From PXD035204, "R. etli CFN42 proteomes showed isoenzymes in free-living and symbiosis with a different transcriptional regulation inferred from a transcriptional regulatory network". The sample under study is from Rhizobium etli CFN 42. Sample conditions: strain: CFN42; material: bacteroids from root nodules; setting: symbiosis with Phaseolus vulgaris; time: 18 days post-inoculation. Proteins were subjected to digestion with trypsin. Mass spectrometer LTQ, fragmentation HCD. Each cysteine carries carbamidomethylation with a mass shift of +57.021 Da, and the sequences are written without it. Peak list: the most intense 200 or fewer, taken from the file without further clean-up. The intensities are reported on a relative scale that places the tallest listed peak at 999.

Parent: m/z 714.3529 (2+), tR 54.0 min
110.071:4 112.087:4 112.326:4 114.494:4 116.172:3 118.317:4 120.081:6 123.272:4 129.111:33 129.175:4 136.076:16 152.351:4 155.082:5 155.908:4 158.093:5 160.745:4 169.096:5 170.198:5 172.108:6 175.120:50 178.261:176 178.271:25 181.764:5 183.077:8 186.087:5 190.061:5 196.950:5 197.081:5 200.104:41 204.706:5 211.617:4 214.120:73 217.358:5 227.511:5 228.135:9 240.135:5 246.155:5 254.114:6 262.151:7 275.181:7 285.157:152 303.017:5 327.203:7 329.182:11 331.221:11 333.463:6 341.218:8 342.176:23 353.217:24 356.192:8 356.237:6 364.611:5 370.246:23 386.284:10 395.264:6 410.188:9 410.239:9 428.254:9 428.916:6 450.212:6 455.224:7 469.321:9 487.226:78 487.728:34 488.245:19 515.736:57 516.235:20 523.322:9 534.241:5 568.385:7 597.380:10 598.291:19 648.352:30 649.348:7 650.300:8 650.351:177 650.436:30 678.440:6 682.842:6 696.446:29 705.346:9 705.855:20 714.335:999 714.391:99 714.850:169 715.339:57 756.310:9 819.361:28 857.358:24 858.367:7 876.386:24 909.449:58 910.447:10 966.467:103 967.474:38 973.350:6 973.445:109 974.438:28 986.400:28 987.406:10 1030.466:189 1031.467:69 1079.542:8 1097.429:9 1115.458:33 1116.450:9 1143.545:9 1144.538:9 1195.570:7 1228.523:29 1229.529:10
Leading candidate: VNAIGPGPSM[Oxidation]PSER
Conf.: 99%
Alternatives: nothing close
PTMs: oxidation on M10
Molecular formula: C59H98N18O21S
Calculated monoisotopic mass: 1426.6875 Da
Mass error: +2.6 ppm
Bond coverage: 8 of 13
Source protein: Oxidoreductase protein (RHE_CH01480, Q2KA53)
Taxon: Rhizobium etli
Measured neutral mass: 1426.691 Da
Order not shown by the fragments: V1-N2, P8-M10, P11-E13
Peak annotations:
1030.466  y10
285.157  b3
973.445  y9
966.467  y10-CH4SO
487.226  y9 2+
214.120  b2
1031.467  y10 M+1
909.449  y9-CH4SO
515.736  y10 2+
175.120  y1
967.474  y10-CH4SO M+1
487.728  y9 2+ M+1
819.361  y7
876.386  y8
516.235  y10 2+ M+1
488.245  y4
910.447  y9-CH4SO M+1
705.346  p-H2O 2+
1143.545  y11
410.188  y7 2+
356.192  internal NAIG
455.224  y9-CH4SO 2+
158.093  y1-NH3
112.087  imm. R-NH3